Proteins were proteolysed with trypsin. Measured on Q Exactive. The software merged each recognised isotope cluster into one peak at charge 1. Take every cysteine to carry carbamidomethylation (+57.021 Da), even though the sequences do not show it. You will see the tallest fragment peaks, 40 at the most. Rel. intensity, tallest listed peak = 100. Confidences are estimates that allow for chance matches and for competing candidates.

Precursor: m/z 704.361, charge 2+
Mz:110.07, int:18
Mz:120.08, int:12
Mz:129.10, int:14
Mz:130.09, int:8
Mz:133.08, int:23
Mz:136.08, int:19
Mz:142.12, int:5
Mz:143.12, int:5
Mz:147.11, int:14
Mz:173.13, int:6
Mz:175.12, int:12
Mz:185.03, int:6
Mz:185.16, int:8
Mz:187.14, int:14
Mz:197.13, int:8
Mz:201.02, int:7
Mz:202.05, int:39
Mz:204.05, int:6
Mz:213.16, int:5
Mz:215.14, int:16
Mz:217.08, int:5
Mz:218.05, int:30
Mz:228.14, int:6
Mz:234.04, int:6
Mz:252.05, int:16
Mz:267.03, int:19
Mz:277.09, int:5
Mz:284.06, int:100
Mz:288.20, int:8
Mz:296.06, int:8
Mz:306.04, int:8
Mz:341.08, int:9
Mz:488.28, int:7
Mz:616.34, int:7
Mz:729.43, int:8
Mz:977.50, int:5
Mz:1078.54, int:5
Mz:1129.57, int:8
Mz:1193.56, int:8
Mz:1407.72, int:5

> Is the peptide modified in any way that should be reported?
Yes. Mods: oxidation on M6.

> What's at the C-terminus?
Arginine, i.e. R.

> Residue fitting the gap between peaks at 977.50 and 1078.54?
The step is 101.04; threonine (T) has residue mass 101.05 and matches it.

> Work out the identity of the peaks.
{"175.12": "y1+ +R", "488.28": "y4+ +AIE", "616.34": "y5+ +Q", "729.43": "y6+ +L", "977.50": "y8+ +TM[+15.9949]", "1078.54": "y9+ +T", "215.14": "b2+ +IT", "197.13": "b2-H2O+", "187.14": "a2+"}

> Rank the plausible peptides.
ITDTTM[+15.9949]LQAIER (confidence 99%)

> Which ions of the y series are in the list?
y1, y4, y5, y6, y8 and y9.